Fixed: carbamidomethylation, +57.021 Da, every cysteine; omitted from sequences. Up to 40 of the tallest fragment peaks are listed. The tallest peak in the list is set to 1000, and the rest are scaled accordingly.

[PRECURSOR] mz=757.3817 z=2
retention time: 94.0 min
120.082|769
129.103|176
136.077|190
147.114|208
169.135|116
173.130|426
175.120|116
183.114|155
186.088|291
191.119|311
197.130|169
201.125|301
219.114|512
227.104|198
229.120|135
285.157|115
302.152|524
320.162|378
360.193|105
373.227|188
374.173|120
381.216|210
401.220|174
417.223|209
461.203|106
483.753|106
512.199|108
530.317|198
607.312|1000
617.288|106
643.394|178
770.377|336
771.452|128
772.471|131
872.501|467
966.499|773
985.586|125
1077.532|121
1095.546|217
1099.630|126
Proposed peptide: FATVEPVYPEFSK (confidence 90%)
Mass error: -0.8 ppm
Protein match: Pyrimidine-specific carbamoyl phosphate synthase-aspartate carbamoyl transferase (URA2, A0A1D8PTD1)
Organism: Candida albicans
Stretches of unproven order: F1-A2, P6-V7, P9-E10, F11-S12
Assignments:
mz,ion
120.082,imm(F)
129.103,y1-H2O
136.077,imm(Y)
147.114,y1
169.135,internal PV-CO
173.130,internal TV-CO
183.114,internal TV-H2O
191.119,a2
197.130,internal PV
201.125,internal TV
219.114,b2
227.104,internal EP
229.120,internal VE
302.152,b3-H2O
320.162,b3
360.193,internal PVY
374.173,internal PEF
381.216,y3
401.220,b4-H2O
461.203,internal PEFS
483.753,y8++
607.312,y5
770.377,y6
966.499,y8
1077.532,y9-H2O
1095.546,y9

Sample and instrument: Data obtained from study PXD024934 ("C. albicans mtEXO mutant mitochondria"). The sample was prepared from Candida albicans. Experimental condition: material: isolated mitochondria; extract: FASP trypsin digest. Enzyme used for proteolysis: trypsin. Fragmentation by HCD; spectra measured on LTQ Orbitrap Elite.